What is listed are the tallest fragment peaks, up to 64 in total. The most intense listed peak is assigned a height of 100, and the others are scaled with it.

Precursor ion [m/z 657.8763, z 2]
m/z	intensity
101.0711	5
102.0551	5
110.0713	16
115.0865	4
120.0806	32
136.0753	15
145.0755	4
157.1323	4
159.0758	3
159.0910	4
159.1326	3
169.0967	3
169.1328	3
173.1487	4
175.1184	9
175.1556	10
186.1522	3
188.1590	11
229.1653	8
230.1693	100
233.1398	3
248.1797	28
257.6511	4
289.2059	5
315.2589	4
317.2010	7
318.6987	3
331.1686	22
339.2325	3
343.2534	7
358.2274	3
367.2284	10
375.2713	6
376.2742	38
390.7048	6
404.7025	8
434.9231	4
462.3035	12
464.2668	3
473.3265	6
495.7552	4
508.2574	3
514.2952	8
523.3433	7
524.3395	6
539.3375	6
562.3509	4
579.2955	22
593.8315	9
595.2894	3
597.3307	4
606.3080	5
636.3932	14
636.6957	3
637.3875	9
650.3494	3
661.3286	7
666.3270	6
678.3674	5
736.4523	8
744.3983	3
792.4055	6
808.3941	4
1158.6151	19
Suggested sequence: (tmt)-SFDVNFK(tmt)
Probability: 99%
Also possible: none found
Molecular formula: C56[13C]8H97N11[15N]2O16 | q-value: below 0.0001 | Protein: Epidermal retinol dehydrogenase 2 (Sdr16c5, Q7TQA3) | Protein positions: 145-151
Annotated peaks:
120.08  imm. F
230.17  cleaved tag
289.21  a1
317.20  b1
376.27  y1
464.27  b2
523.34  y2
579.30  b3
637.39  y3
678.37  b4
736.45  y4
792.41  b5

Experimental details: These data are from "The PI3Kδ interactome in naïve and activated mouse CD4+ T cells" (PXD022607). The biological source of the sample is Mus musculus. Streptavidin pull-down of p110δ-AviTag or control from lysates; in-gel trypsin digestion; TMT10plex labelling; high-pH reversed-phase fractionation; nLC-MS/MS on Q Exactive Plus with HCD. The sample: material: CD4+ T cell blasts; extract: streptavidin affinity purification; mixed: p110δ-AviTag vs control pull-down, unstimulated vs TCR-stimulated. The protease used was trypsin. Which instrument and fragmentation? Q Exactive Plus and HCD.